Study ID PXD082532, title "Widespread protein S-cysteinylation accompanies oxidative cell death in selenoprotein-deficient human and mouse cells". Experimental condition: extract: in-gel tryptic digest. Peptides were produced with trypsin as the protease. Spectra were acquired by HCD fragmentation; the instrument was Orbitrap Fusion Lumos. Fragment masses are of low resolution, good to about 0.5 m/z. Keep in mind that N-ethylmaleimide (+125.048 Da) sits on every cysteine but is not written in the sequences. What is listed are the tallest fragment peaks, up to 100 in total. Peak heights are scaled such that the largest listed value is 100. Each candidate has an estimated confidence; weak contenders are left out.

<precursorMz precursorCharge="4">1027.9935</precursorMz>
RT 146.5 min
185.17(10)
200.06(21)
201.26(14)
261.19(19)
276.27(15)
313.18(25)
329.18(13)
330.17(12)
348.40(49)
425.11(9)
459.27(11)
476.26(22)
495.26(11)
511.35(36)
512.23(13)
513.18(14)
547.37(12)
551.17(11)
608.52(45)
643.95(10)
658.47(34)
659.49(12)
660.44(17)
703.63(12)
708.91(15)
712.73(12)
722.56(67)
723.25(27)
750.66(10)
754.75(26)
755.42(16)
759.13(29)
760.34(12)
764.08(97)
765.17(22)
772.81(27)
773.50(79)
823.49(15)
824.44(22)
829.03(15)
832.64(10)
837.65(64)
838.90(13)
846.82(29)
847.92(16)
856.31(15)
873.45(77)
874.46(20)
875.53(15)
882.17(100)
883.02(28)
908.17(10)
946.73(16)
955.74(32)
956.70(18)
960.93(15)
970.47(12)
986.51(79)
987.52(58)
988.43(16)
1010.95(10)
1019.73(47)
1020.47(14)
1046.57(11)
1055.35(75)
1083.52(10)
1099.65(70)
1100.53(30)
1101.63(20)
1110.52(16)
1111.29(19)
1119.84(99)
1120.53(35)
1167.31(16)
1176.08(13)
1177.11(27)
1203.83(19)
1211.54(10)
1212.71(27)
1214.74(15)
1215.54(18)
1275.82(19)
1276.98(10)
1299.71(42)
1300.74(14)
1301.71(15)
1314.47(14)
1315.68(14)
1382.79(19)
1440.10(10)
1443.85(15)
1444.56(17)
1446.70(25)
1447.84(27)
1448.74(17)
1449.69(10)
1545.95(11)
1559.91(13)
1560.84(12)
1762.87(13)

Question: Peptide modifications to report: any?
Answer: Yes, as follows: acetylation on the N-terminus and oxidation on M24.

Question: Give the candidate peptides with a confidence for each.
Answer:
#1 (ac)-PEEVHHGEEEVETFAFQAEIAQLM(ox)SLIINTFYSNK 99%

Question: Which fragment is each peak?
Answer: 261.19 y2, 348.40 y3, 511.35 y4, 512.23 y4 isotope, 608.52 b10^2, 658.47 y5, 659.49 y5 isotope, 722.56 b12^2, 772.81 b13^2, 873.45 y7, 874.46 y7 isotope, 882.17 b15^2, 955.74 b16^2, 986.51 y8, 987.52 y8 isotope, 1019.73 b17^2, 1055.35 b18^2, 1099.65 y9, 1100.53 y9 isotope, 1110.52 b19-H2O^2, 1119.84 b19^2, 1176.08 b20^2, 1211.54 b21^2, 1212.71 y10, 1215.54 b10, 1275.82 b22^2, 1299.71 y11, 1300.74 y11 isotope, 1314.47 b11, 1446.70 y12, 1447.84 y25^2, 1559.91 y13, 1560.84 y13 isotope, 1762.87 b15

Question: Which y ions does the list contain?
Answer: y2, y3, y4, y5, y7, y8, y9, y10, y11, y12, y13 and y25.

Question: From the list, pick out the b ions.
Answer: b10, b11, b12, b13, b15, b16, b17, b18, b19, b20, b21 and b22.

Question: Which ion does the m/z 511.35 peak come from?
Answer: The peak at m/z 511.35 is the ion y4, which here means the last 4 residues (YSNK), charge 1+.

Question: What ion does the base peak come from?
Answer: The identity of the m/z 882.17 peak is b15^2: the first 15 residues (PEEVHHGEEEVETFA), charge 2+.